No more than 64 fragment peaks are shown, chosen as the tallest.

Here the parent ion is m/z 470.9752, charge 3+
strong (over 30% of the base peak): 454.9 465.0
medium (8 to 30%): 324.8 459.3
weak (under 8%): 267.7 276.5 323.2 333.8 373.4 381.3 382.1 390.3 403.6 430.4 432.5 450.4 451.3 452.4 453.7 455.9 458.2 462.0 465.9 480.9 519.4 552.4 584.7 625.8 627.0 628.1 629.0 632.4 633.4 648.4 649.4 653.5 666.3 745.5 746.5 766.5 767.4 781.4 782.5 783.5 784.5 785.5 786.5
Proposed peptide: [+304.2071]-TILLNTK[+304.2071]
Conf.: 0.95
Mods: a TMTpro tag on the N-terminus and a TMTpro tag on K7 | Molecular formula: C52[13C]14H117N11[15N]4O17 | Monoisotopic mass: 1409.9103 Da | Mass error: -4.6 ppm | Intensity explained: 60% | Bond coverage: 4 of 6 | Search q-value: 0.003 | From protein: Ras GTPase-activating-like protein IQGAP1 (IQGAP1, P46940) | Taxon: Homo sapiens | Measured neutral mass: 1409.904 Da | Order not fixed by the main ion series: T1-L3
What each peak is: y1+ at 451.3, y2+ at 552.4, y3++ at 333.8, y4++ at 390.3, b3+ at 632.4, b4+ at 745.5, b4++ at 373.4, b5++ at 430.4, b6++ at 480.9, y3-H2O++ at 324.8, prec-H2O+++ at 465.0, y1+ isotope at 452.4, b3+ isotope at 633.4, b4+ isotope at 746.5

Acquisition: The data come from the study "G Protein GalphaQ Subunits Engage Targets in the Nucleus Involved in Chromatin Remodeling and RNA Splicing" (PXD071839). Organism(s): Homo sapiens. Proteolytic enzyme: trypsin. Note that the data were acquired on Orbitrap Fusion with CID fragmentation. Fragment m/z values are accurate only to about 0.5.